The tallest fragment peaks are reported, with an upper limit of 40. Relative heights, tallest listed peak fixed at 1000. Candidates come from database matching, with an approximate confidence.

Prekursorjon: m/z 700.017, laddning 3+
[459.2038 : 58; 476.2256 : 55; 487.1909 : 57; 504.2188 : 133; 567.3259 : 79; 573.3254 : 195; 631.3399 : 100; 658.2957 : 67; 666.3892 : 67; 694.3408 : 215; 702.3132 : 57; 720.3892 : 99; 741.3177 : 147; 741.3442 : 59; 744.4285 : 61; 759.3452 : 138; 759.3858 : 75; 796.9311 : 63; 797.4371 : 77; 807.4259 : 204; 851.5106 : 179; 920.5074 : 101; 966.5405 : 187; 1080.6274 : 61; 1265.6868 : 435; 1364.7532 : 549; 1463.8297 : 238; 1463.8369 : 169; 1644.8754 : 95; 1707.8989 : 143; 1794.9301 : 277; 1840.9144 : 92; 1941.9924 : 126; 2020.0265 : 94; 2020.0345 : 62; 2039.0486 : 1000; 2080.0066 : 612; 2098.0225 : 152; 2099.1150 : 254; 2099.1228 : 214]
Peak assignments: 573.3254 -> y5, 720.3892 -> y6 +F, 807.4259 -> y7 +S, 920.5074 -> y8 +L, 1840.9144 -> y15, 694.3408 -> p-NH3+++, 2098.0225 -> p
Rank 1: QEAYKEWNELSFPISEK, probable, 90%
Mods: none
Elemental formula: C96H140N22O31
Share of listed intensity explained: 15%
Measured neutral mass: 2097.029 Da
Residues whose order the peaks leave open: Q1-E2, A3-E9, P13-K17

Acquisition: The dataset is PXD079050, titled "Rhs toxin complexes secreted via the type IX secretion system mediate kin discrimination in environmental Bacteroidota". Sample species: Chryseobacterium nematophagum. Experimental condition: material: culture supernatant (secreted proteins); time: overnight culture; extract: TCA precipitation. Protein cleavage by trypsin. Recorded on timsTOF HT.